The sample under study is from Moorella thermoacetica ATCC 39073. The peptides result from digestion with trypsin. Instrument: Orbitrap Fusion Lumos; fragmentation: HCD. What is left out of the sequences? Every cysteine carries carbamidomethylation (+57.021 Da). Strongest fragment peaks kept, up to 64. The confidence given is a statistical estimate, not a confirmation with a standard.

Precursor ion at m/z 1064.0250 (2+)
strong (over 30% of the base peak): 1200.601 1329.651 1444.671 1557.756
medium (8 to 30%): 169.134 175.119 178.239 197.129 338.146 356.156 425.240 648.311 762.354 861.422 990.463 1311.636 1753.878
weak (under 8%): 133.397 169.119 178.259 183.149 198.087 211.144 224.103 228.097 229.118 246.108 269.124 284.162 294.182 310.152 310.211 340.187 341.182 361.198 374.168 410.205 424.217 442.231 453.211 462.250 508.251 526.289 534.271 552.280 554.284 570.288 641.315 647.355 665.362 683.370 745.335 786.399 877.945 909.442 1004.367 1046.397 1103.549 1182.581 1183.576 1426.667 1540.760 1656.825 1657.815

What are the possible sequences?
AGTGSPVLDEPIEVNGETWR, 99%

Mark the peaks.
int. PV-CO = 169.134, y1 = 175.119, int. PI-CO = 183.149, int. PV = 197.129, int. PI = 211.144, int. TGS-H2O = 228.097, int. LD = 229.118, int. TGS = 246.108, b4-H2O = 269.124, int. SPV = 284.162, int. PVL = 310.211, int. EPI = 340.187, int. GSPV = 341.182, b5-H2O = 356.156, y2 = 361.198, b5 = 374.168, int. PVLD = 425.240, b6-H2O = 453.211, y3 = 462.250, b7-H2O = 552.280, int. PVLDE = 554.284, b7 = 570.288, y5 = 648.311, b8-H2O = 665.362, b8 = 683.370, y6 = 762.354, y7 = 861.422, y8 = 990.463, y9 = 1103.549, y10-H2O = 1182.581, y10-NH3 = 1183.576, y10 = 1200.601, y11-H2O = 1311.636, y11 = 1329.651, y12-H2O = 1426.667, y12 = 1444.671, y13 = 1557.756, y14 = 1656.825, y14 M+1 = 1657.815, y15 = 1753.878

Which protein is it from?
Diaminopimelate epimerase (dapF, Q2RK34), residues 134 to 153 (not unique: other genes encoding it, 1).

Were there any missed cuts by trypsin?
None were missed.